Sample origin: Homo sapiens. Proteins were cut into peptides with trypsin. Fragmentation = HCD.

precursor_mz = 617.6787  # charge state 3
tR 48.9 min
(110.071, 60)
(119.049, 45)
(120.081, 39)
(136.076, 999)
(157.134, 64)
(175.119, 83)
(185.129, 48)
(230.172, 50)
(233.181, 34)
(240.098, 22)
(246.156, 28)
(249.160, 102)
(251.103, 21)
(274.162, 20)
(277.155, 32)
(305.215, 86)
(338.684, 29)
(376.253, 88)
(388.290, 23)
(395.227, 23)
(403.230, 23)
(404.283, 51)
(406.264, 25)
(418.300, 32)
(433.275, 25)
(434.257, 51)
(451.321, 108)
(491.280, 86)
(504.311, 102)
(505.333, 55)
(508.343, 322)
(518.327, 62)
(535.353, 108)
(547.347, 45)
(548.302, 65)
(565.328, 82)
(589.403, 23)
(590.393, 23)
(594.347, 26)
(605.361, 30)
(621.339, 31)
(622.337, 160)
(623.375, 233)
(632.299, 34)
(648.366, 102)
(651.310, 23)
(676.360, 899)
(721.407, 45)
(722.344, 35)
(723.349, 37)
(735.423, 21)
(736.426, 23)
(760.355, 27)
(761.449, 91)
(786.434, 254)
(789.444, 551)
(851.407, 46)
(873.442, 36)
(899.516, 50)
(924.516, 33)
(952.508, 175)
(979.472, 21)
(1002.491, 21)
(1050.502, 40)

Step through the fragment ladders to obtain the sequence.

From precursor m/z 617.6787 and charge 3+, the neutral mass comes to 1850.014 Da.

y ladder, read from the C-terminal end, beginning with water plus a proton (19.018):
y1 451.321: +432.303 = K(+304.21)
y2 508.343: +57.022 = G
y3 623.375: +115.032 = D
y4 786.434: +163.059 = Y
y5 899.516: +113.082 = L/I
Last y ion to MH+: 951.51 = a gap that this step does not resolve

b series (read from the N-terminus; start 1.007, a proton):
b1 376.253: +375.246 = A with the terminal +304.21
b2 491.280: +115.027 = D
b3 548.302: +57.022 = G
b4 676.360: +128.058 = Q
b5 789.444: +113.084 = L/I
b6 952.508: +163.064 = Y

The matching sequence is (tmtpro)-ADGQIYIYDGK(tmtpro), which has a calculated mass of 1850.007 Da. The ladders do not distinguish L from I.

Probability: 99%
Assignments: Y immonium at 136.076; internal-IY-CO at 249.160; internal-IY at 277.155; cleaved tag at 305.215; b1 at 376.253; y1 at 451.321; b2 at 491.280; y2 at 508.343; b3 at 548.302; y3-H2O at 605.361; y3 at 623.375; a4 at 648.366; b4 at 676.360; a5 at 761.449; y4 at 786.434; b5 at 789.444; y5 at 899.516; a6 at 924.516; b6 at 952.508